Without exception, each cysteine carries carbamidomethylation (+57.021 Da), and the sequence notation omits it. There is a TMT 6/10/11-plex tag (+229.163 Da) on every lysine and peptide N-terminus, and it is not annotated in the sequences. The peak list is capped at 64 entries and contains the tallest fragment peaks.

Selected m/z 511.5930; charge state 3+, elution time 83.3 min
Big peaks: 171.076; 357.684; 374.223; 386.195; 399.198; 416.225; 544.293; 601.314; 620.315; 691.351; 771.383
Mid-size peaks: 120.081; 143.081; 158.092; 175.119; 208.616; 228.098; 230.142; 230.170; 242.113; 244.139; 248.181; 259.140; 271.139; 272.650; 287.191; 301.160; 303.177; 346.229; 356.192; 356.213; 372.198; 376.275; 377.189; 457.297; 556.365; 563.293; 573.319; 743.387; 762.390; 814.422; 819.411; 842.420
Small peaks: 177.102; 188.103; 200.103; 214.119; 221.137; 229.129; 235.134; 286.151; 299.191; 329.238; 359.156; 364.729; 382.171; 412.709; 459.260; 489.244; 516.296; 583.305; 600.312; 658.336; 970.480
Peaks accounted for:
120.081 → F immonium
143.081 → int. AA
158.092 → y1-NH3
171.076 → int. P[Oxidation]G
175.119 → y1
200.103 → y4-NH3^2
208.616 → y4^2
228.098 → int. P[Oxidation]GG
229.129 → y2-NH3
230.170 → cleaved tag
242.113 → int. P[Oxidation]GA
286.151 → y3-NH3
287.191 → b1
303.177 → y3
346.229 → a2
356.213 → b2-H2O
374.223 → b2
399.198 → y4-NH3
416.225 → y4
516.296 → a4
544.293 → b4
563.293 → y5
573.319 → a5
583.305 → b5-H2O
601.314 → b5
620.315 → y6
691.351 → y7
743.387 → a7
762.390 → y8
771.383 → b7
814.422 → a8
819.411 → y9
842.420 → b8
970.480 → b10
Candidate sequences:
1) GSP[Oxidation]GGP[Oxidation]GAAGFP[Oxidation]GAR (confidence 75%)

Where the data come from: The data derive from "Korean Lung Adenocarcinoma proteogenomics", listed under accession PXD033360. The sample is from Homo sapiens. The proteins were cleaved with trypsin. MS instrument: Q Exactive | fragmentation: HCD.